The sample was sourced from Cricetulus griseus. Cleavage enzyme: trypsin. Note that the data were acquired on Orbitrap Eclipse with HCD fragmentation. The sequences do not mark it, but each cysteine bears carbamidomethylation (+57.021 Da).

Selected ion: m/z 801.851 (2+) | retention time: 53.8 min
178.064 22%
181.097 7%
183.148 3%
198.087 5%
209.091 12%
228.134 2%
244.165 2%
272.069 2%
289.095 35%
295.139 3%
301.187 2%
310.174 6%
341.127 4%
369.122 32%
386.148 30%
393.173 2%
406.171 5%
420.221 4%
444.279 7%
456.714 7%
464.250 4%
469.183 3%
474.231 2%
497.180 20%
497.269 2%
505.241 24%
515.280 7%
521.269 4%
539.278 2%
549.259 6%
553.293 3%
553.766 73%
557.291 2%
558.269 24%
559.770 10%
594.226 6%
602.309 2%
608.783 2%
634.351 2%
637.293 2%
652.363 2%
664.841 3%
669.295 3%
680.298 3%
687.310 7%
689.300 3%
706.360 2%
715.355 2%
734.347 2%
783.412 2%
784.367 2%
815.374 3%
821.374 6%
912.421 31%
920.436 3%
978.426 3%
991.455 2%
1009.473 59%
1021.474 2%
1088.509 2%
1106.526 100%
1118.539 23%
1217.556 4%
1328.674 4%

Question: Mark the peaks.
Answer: 244.165: y_2 +PK | 301.187: y_3 +G | 558.269: y_5 +PC | 687.310: y_6 +E | 815.374: y_7 +Q | 912.421: y_8 +P | 456.714: y_8(2+) | 1009.473: y_9 +P | 505.241: y_9(2+) | 1106.526: y_10 +P | 553.766: y_10(2+) | 209.091: b_2 +[Gln->pyro-Glu]-QP | 369.122: b_3 +C | 497.180: b_4 +Q | 594.226: b_5 +P | 669.295: y_6-H2O | 991.455: y_9-H2O | 1088.509: y_10-H2O | 1217.556: y_11-NH3 | 689.300: y_12-NH3(2+) | 181.097: a_2 | 341.127: a_3 | 469.183: a_4 | 289.095: internal CQ | 386.148: internal PCQ | 420.221: internal QPPP

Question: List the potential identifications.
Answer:
1. [Gln->pyro-Glu]-QPCQPPPQEPCGPK (99%)
Likely also present: SSTPLPTVSSSAENAR [z=2] - 821.374: y_8 | 920.436: y_9 | 1118.539: y_11 | 1328.674: y_13